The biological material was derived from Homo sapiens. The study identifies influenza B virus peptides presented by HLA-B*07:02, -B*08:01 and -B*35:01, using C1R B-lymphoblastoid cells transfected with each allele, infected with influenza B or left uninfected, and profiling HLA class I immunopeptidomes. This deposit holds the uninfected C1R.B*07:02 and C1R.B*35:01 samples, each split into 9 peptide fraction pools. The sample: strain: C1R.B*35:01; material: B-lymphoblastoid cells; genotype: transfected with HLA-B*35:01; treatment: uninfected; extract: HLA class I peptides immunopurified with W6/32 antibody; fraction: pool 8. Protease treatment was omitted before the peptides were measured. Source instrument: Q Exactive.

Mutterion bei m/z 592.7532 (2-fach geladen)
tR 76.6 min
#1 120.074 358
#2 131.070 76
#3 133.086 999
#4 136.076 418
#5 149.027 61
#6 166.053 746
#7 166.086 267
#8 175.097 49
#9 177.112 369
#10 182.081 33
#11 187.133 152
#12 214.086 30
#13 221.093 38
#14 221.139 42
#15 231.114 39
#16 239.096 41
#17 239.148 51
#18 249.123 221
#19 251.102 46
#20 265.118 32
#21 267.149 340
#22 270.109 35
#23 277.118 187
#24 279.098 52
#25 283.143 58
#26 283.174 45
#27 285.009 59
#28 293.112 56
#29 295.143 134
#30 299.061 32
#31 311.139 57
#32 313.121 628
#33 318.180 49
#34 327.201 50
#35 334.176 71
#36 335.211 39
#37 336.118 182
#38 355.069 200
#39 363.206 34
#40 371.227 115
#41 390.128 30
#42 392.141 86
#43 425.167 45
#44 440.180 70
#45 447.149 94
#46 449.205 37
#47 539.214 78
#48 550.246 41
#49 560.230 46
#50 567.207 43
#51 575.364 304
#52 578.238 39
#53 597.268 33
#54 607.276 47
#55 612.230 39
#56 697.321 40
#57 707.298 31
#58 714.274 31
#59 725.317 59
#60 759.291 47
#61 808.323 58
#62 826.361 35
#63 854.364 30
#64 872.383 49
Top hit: FFEDYGLFM[Oxidation] 0.99
Modifications: oxidation on M9
Elemental formula: C58H73N9O16S
Calculated mass: 1183.4896 Da
Mass error: +1.9 ppm
Bonds covered: 5 of 8
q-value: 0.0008
From protein: Heat shock protein 75 kDa, mitochondrial (TRAP1, Q12931)
Location: 440-448
Organism: Homo sapiens
Peaks accounted for: imm(Y) 136.076, y1 166.053, y2-CH4SO 249.123, a2 267.149, b2 295.143, y2 313.121, int. GLF 318.180, int. YGL 334.176, int. DYG 336.118, int. DYGL 449.205, b4 539.214, y6-CH4SO 697.321, b6 759.291, y7-CH4SO 826.361, b7-H2O 854.364, b7 872.383